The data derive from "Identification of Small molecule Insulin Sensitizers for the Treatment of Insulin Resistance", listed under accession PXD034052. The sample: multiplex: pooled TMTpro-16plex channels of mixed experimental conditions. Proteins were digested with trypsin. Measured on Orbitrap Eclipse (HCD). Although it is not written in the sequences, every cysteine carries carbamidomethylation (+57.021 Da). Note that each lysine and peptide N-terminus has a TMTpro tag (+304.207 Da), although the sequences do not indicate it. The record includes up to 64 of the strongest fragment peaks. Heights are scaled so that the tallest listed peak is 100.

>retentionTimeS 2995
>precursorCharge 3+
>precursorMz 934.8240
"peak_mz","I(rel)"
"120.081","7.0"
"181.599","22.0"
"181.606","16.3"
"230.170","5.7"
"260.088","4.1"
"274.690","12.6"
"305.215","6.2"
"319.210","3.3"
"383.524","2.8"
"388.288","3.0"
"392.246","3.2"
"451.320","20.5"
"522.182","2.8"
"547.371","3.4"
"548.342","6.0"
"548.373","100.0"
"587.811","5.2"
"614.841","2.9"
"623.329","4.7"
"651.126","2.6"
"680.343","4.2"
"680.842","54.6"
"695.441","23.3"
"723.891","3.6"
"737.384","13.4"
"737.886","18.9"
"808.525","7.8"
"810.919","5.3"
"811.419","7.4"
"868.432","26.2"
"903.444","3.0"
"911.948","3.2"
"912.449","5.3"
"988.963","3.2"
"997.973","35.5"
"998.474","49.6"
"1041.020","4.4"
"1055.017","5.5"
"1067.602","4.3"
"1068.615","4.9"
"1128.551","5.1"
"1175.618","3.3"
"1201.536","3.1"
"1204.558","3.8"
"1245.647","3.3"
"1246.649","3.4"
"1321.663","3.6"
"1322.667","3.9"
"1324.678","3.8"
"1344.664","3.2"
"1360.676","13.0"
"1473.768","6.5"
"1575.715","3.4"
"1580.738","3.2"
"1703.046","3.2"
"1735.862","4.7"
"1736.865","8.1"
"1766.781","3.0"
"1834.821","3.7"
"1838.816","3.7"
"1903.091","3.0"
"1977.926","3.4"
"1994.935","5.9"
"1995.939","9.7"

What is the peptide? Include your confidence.
1. SRPQTGNEADLFDSGDIFPK (confidence 99%)

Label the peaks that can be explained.
451.320 [y1 +K]; 548.373 [y2 +P]; 274.690 [y2^2]; 695.441 [y3 +F]; 808.525 [y4 +I]; 1067.602 [y7 +SGD]; 392.246 [b1 +S]; 548.342 [b2 +R]; 587.811 [b8^2]; 1245.647 [b9 +A]; 623.329 [b9^2]; 1360.676 [b10 +D]; 680.842 [b10^2]; 1473.768 [b11 +L]; 737.384 [b11^2]; 810.919 [b12^2 +F]; 1735.862 [b13 +D]; 868.432 [b13^2]; 911.948 [b14^2 +S]; 1994.935 [b16 +GD]; 997.973 [b16^2]; 1977.926 [b16-17]; 988.963 [b16-18^2]; 260.088 [internal DSG]; 120.081 [F immonium]; 305.215 [tag ion]; 737.886 [b11^2 isotope]; 811.419 [b12^2 isotope]; 912.449 [b14^2 isotope]; 998.474 [b16^2 isotope]; 1068.615 [y7 isotope]; 1246.649 [b9 isotope]; 1736.865 [b13 isotope]; 1995.939 [b16 isotope]

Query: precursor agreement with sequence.
m/z calculated: 934.8233. Resulting error: +0.7 ppm.

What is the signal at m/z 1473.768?
m/z 1473.768: b11, the first 11 residues (SRPQTGNEADL), charge 1+.

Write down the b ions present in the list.
b1, b2, b8, b9, b10, b11, b12, b13, b14 and b16.

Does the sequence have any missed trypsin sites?
Count: 0.